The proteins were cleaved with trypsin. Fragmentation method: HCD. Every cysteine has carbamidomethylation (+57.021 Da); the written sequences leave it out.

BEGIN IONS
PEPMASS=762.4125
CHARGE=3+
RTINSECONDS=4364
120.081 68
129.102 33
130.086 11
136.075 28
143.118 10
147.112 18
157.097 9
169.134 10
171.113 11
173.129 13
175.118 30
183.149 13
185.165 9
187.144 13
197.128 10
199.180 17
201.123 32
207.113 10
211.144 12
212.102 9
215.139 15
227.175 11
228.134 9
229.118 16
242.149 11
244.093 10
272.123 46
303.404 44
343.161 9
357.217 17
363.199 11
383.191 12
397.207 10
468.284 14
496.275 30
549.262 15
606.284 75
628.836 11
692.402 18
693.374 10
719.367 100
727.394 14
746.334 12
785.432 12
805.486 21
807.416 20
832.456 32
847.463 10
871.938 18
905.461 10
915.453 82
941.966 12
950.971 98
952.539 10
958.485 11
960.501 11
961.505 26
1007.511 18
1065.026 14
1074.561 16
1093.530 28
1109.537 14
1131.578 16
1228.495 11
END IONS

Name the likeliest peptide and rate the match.
LPEGVPVLFTTGNQILGGESTR [99%]

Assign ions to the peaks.
ion	m/z
y1	175.118
y3	363.199
y5	549.262
y6	606.284
y7	719.367
y8	832.456
y9	960.501
y10	1074.561
y11	1131.578
b2	211.144
b4	397.207
b5	496.275
b7	692.402
b8	805.486
b9	952.539
a2	183.149
a5	468.284
internal LGG	228.134
internal GGE	244.093
internal PEGV	383.191
immonium F	120.081

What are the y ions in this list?
y1, y3, y5, y6, y7, y8, y9, y10 and y11.

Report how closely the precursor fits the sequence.
Using the theoretical m/z of 762.4094, one obtains an error of +4.1 ppm.